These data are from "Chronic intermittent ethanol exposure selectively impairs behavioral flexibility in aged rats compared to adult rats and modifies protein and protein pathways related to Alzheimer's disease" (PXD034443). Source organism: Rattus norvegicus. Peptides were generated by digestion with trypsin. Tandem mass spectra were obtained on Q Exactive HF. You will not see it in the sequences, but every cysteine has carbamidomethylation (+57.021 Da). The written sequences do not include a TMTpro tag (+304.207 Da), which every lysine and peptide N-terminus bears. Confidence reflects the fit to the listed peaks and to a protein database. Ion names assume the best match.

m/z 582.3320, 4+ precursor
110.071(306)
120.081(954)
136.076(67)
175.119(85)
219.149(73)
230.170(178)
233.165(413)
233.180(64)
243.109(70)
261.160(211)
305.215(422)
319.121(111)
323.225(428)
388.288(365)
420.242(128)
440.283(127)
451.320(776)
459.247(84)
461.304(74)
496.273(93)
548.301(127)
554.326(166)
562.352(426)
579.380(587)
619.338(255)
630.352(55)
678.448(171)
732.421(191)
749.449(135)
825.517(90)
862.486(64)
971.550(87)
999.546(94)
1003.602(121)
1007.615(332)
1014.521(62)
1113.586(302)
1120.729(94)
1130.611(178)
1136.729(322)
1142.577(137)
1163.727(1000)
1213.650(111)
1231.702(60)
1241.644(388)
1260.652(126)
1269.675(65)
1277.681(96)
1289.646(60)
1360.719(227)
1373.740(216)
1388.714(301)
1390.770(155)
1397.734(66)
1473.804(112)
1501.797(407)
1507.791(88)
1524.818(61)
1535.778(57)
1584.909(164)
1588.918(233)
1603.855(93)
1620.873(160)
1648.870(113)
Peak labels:
m/z 451.320: y1 +K
m/z 579.380: y2 +Q
m/z 678.448: y3 +V
m/z 825.517: y4 +F
m/z 630.352: b8²⁺
m/z 1373.740: b9 +N
m/z 1501.797: b10 +Q
m/z 1648.870: b11 +F
m/z 562.352: y2-NH3
m/z 1473.804: a10
m/z 1620.873: a11
m/z 110.071: imm H
m/z 120.081: imm F
m/z 305.215: whole tag
Proposed sequence: LFVEESIHNQFVQK (prob. 0.90)
Mass error: +0.5 ppm
Explained intensity: 36%
Cleavages seen: 6 of 13
Neutral mass: 2325.299 Da
Stretches of unproven order: L1-H8